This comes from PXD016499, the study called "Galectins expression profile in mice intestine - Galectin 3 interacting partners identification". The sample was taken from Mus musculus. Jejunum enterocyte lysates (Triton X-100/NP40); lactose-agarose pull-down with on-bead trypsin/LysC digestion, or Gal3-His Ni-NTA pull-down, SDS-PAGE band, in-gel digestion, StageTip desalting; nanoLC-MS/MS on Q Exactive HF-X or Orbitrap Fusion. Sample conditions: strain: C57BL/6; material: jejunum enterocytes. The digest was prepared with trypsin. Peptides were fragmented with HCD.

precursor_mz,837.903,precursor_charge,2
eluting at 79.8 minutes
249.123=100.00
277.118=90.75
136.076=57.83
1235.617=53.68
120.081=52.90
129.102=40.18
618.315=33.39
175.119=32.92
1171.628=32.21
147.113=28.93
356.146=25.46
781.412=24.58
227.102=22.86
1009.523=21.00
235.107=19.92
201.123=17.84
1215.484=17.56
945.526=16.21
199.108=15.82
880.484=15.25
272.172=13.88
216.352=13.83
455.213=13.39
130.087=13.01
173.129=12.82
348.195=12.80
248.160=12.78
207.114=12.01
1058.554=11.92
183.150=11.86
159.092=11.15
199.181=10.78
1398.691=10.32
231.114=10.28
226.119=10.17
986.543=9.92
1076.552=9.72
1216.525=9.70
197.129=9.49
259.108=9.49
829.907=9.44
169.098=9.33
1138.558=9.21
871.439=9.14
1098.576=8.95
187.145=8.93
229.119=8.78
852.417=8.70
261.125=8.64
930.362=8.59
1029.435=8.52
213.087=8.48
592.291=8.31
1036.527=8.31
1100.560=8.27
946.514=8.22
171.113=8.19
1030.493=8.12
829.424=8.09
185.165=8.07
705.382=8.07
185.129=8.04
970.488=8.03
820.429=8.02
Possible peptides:
1. [Acetyl]-SFYPEEVSSM[Oxidation]VLTK (80%)
2. another sequence or form (20%)
Precursor neutral mass: 1673.791 Da
What each peak is:
- immonium F, 120.08
- y1-18, 129.10
- y1-17, 130.09
- immonium Y, 136.08
- y1, 147.11
- int(PE-28), 199.11
- int(EV-28), 201.12
- int(PE), 227.10
- int(EV), 229.12
- y2, 248.16
- a2, 249.12
- b2-18, 259.11
- int(YP), 261.13
- b2, 277.12
- int(PEE), 356.15
- int(PEEV), 455.21
- y11^2+, 618.32
- y7, 781.41
- y8, 880.48
- y9-64, 945.53
- y9, 1009.52
- y10, 1138.56
- y11-64, 1171.63
- b10, 1215.48
- y11, 1235.62
- y12, 1398.69